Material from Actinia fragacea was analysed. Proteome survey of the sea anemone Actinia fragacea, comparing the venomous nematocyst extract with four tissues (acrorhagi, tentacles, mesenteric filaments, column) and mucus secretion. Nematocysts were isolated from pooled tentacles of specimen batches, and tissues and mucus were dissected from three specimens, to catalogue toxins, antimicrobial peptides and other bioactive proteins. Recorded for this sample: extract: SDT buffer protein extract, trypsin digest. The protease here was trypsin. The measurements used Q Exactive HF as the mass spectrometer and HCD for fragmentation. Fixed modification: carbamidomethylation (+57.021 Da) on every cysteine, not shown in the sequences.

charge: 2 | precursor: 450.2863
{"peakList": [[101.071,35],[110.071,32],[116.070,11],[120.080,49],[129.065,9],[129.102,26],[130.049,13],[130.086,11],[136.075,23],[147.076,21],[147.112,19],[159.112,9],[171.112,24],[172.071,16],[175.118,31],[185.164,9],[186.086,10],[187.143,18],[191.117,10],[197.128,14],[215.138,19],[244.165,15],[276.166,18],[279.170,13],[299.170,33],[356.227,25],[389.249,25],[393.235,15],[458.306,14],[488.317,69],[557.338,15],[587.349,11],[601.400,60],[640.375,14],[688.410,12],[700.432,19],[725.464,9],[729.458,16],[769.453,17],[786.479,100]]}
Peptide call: IGQIVLTR
Estimated confidence: 99%
Theoretical neutral mass: 898.5600 Da
Error: -2.2 ppm
Matched intensity: 57%
Bond coverage: 7 of 7
Measured neutral mass: 898.558 Da
Order not shown by the fragments: none
Peak assignments: 101.071 = Imm-Q, 171.112 = b2, 175.118 = y1, 186.086 = int. GQ, 187.143 = int. LT-CO, 197.128 = int. LT-H2O, 215.138 = int. LT, 276.166 = y2, 299.170 = b3, 356.227 = y6-H2O++, 389.249 = y3, 488.317 = y4, 601.400 = y5, 729.458 = y6, 769.453 = y7-NH3, 786.479 = y7